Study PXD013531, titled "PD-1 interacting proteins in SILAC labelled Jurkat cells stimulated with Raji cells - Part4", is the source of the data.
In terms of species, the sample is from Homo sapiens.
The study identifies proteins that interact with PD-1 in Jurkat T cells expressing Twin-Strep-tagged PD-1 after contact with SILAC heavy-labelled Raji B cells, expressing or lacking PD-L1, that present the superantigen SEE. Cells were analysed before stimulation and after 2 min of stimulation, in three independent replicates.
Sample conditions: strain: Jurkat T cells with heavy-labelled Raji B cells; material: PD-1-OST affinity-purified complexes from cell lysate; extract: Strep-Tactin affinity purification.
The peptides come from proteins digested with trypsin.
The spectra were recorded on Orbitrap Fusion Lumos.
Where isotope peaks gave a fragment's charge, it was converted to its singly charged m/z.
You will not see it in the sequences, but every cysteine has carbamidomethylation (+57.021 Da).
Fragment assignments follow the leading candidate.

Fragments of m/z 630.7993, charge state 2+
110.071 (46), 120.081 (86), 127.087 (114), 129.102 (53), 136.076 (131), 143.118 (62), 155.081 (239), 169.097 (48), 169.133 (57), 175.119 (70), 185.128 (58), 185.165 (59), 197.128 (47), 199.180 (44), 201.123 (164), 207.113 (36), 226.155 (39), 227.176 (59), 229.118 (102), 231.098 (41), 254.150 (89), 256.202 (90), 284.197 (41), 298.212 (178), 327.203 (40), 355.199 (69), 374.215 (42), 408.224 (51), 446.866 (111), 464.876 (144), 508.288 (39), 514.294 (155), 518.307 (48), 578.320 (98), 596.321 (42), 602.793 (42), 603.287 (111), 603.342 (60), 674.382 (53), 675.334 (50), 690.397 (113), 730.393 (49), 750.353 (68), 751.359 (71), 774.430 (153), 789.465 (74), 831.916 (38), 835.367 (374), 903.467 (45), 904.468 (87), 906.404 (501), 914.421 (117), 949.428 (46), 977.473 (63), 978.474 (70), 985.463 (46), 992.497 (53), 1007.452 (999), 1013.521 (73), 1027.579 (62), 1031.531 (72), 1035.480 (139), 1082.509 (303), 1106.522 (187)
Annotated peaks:
185.13,y1 +R[Label:13C(6)15N(4)]
298.21,y2 +L
675.33,y5 +DFD
835.37,y6 +C
906.40,y7 +A
1007.45,y8 +T
1106.52,y9 +V
155.08,b2 +GP
254.15,b3 +V
355.20,b4 +T
408.22,b5-H2O
127.09,a2
226.16,a3
327.20,a4
169.13,internal PV-CO
197.13,internal PV
201.12,internal VT
229.12,internal DL
120.08,immonium F
Best hit: GPVTACDFDLR[Label:13C(6)15N(4)]
Assignment confidence: 0.99
Mods: a heavy SILAC label on R11
Chemical formula: C47[13C]6H83N11[15N]4O18S
Monoisotopic mass: 1259.5844 Da
Precursor error: -0.3 ppm
Explained intensity: 50%
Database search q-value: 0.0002
Observed mass: 1259.584 Da